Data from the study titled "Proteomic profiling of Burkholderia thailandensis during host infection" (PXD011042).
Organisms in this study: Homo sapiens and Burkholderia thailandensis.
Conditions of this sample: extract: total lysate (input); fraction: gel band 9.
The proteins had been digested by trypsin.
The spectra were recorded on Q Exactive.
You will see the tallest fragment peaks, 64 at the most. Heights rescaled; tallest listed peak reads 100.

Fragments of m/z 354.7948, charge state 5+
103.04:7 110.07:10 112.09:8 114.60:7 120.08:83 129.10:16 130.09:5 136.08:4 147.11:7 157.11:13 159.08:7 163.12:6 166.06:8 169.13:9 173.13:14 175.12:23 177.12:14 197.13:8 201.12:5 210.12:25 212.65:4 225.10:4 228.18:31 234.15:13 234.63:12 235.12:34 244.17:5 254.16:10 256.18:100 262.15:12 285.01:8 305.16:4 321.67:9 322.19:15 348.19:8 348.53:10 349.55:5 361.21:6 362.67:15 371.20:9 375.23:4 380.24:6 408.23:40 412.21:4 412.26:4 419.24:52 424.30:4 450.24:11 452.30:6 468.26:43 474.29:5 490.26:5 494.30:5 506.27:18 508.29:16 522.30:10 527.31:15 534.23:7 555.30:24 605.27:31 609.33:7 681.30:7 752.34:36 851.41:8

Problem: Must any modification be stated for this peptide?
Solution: Modifications to report: none.

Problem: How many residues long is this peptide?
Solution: 15 residues.

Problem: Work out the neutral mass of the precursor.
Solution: Take the m/z, subtract 1.00728, multiply what remains by 5, and you get 1768.938 Da.

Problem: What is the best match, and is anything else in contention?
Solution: RVPVAFRDDFVPHSK (0.99)

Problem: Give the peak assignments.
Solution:
ion	m/z
y(1)	147.11
y(2)	234.15
y(3)	371.20
y(4)	468.26
y(4)^2	234.63
b(2)	256.18
b(3)^2	177.12
b(4)	452.30
y(1)-H2O	129.10
y(1)-NH3	130.09
y(4)-H2O	450.24
b(2)-NH3^2	120.08
a(2)	228.18
a(4)	424.30
internal FRDD	534.23
immonium H	110.07
immonium R-NH3	112.09

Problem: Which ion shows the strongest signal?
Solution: m/z 256.18 is identified as b(2), representing the first 2 residues (RV), charge 1+.

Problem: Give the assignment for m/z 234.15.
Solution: Ion: y(2). m/z: 234.15. Corresponds to the last 2 residues (SK), charge 1+.

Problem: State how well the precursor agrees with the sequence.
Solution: The error is +0.2 ppm, given a calculated m/z of 354.7947.

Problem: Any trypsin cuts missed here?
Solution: Yes: after R1 and R7 (2 in all).